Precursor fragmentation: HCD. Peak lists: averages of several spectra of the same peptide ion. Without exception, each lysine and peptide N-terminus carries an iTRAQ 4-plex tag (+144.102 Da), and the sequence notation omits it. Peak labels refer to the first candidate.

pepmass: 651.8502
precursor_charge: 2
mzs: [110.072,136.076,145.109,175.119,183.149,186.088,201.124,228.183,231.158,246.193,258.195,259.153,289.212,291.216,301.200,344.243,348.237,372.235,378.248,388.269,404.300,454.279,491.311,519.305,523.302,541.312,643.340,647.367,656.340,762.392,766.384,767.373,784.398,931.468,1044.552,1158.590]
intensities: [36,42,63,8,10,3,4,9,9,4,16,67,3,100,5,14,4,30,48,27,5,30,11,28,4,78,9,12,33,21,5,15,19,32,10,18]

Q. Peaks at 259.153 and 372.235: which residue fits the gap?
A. The peaks are 113.082 apart, matching leucine or isoleucine (L/I) with residue mass 113.084.

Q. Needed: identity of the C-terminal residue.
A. It is lysine (K).

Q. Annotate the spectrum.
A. 291.216 is y1 | 378.248 is y2 | 541.312 is y3 | 656.340 is y4 | 784.398 is y5 | 931.468 is y6 | 1044.552 is y7 | 259.153 is b1 | 372.235 is b2 | 519.305 is b3 | 647.367 is b4 | 762.392 is b5 | 523.302 is y3-H2O | 766.384 is y5-H2O | 767.373 is y5-NH3 | 231.158 is a1 | 344.243 is a2 | 491.311 is a3 | 643.340 is prec-NH3^2 | 136.076 is Imm-Y | 145.109 is tag ion

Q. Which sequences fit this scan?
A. NIFQDYSK
Assignment confidence: confident
Also possible: none

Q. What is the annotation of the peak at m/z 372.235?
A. The peak at m/z 372.235 comes from b2, that is, the first 2 residues (NI), charge 1+.